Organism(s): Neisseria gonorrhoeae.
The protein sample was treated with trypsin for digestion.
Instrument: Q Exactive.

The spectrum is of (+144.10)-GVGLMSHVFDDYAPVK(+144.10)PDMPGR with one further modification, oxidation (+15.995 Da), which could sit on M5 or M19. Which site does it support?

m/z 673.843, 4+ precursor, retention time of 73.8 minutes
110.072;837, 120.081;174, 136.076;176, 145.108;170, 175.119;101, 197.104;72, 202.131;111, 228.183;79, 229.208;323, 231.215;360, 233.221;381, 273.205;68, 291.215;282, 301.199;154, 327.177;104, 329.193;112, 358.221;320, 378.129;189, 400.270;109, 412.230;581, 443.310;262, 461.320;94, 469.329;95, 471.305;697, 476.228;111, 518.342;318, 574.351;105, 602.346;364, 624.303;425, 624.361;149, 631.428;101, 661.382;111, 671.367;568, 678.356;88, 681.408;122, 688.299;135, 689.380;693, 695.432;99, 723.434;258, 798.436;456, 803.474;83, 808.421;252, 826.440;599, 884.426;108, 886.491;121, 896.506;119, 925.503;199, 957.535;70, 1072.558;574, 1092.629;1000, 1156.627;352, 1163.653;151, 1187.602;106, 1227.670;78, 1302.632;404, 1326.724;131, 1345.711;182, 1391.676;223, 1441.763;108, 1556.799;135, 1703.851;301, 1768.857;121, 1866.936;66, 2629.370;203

The site that agrees with b6 at 689.380, b7 at 826.440 and b11 at 1302.632 is M19 and not M5. The site is M19: (+144.10)-GVGLMSHVFDDYAPVK(+144.10)PDM(+15.99)PGR.

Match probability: 99%
Annotated peaks:
  175.119 y1
  329.193 y3
  476.228 y4
  1156.627 y9
  1227.670 y10
  884.426 y14^2
  1866.936 y15
  202.131 b1
  301.199 b2
  358.221 b3
  471.305 b4
  602.346 b5
  689.380 b6
  826.440 b7
  925.503 b8
  1187.602 b10
  1302.632 b11
  412.230 y4-64
  896.506 y7-64
  1092.629 y9-64
  1326.724 y11-64
  1441.763 y12-64
  1703.851 y14-64
  671.367 b6-18
  808.421 b7-18
  273.205 a2
  443.310 a4
  574.351 a5
  661.382 a6
  798.436 a7
  378.129 int FDD
  469.329 int PVK(+144.10)
  681.408 int PVK(+144.10)PD
  110.072 immonium H
  120.081 immonium F
  136.076 immonium Y
  145.108 intact tag